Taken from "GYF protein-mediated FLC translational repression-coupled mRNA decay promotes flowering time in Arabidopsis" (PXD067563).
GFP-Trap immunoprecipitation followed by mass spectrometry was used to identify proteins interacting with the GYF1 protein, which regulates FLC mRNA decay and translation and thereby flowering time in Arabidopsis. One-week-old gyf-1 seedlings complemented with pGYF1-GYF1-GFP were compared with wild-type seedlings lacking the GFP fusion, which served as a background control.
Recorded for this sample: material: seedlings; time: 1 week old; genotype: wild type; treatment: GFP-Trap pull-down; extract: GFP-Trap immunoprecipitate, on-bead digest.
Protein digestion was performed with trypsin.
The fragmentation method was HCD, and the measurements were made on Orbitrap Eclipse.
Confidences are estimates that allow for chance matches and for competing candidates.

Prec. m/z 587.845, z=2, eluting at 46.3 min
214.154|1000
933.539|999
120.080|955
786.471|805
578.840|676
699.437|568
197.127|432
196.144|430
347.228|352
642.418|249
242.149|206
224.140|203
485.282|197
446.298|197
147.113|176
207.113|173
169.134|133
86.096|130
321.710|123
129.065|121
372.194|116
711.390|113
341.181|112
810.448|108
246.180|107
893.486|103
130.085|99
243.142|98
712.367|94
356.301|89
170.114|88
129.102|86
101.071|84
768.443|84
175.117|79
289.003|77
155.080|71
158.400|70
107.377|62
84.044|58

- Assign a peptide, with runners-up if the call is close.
  QIFSGPVVTVK
Conf.: very strong, 99%

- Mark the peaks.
  imm(Q-NH3) 84.044; imm(L/I) 86.096; a1 101.071; imm(F) 120.080; y1-H2O 129.102; y1-NH3 130.085; y1 147.113; internal GP 155.080; internal PV-CO 169.134; internal PV 197.127; a2 214.154; b2-H2O 224.140; b2 242.149; y2 246.180; y6++ 321.710; internal SGPV 341.181; y3 347.228; b3-NH3 372.194; y4 446.298; parent-H2O++ 578.840; y6 642.418; y7 699.437; b7-H2O 711.390; b7-NH3 712.367; y8 786.471; b8-H2O 810.448; y9 933.539

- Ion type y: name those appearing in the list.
  y1, y2, y3, y4, y6, y7, y8 and y9.

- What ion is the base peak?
  The peak at m/z 214.154 comes from a2, that is, the first 2 residues (QI), charge 1+, minus CO.

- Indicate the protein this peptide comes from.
  Putative 4-hydroxy-4-methyl-2-oxoglutarate aldolase 1 (At3g02770, Q9M8R9), residues 36 to 46 (shared; other genes: 1).

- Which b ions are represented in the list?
  b2.